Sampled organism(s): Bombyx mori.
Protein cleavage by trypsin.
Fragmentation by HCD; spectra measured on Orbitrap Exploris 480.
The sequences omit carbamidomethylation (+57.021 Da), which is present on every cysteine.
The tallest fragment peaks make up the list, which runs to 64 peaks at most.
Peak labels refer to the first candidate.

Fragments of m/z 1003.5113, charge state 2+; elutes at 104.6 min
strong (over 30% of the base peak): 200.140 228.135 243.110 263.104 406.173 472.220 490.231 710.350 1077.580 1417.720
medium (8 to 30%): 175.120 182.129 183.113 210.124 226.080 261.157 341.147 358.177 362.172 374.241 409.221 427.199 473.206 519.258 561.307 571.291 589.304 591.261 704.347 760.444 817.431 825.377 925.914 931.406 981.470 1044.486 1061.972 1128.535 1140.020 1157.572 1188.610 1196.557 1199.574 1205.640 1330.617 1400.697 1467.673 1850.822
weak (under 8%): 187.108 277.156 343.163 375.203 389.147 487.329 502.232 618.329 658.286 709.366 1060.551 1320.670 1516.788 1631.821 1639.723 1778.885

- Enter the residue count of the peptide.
  Number of residues: 17.

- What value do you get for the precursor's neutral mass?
  Neutral mass = 2 × (m/z − 1.00728) = 2005.008 Da.

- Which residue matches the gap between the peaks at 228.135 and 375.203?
  The step is 147.068; phenylalanine (F) has residue mass 147.068 and matches it.

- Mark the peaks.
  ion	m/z
y2 +NK	261.16
y3 +L	374.24
y4 +L	487.33
y6 +CL	760.44
y9 +PGY	1077.58
y10 +Q	1205.64
y11 +D	1320.67
y12 +P	1417.72
y12^2	709.37
y13 +V	1516.79
y14 +D	1631.82
y15 +F	1778.89
b2 +QV	228.14
b3 +F	375.20
b4 +D	490.23
b5 +V	589.30
y9-NH3	1060.55
y10-NH3	1188.61
y12-NH3	1400.70
b2-H2O	210.12
b3-NH3	358.18
b4-H2O	472.22
b4-NH3	473.21
b5-H2O	571.29
a2	200.14
a5	561.31
int. FD	263.10
int. PDQ	341.15
int. VFD	362.17
int. PGYCL	591.26
int. PDQPGY	658.29
int. PGYCLL	704.35

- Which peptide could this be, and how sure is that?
  * QVFDVPDQPGYCLLLNK (confidence 99%)

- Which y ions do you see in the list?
  y2, y3, y4, y6, y9, y10, y11, y12, y13, y14 and y15.

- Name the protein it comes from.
  Phosphoribosylaminoimidazole carboxylase (732910, Q1HQ66), residues 23 to 39 (shared; other genes: 1).

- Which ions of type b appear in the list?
  b2, b3, b4 and b5.

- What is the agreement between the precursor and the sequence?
  That is an error of +5.1 ppm, since the calculated m/z is 1003.5062.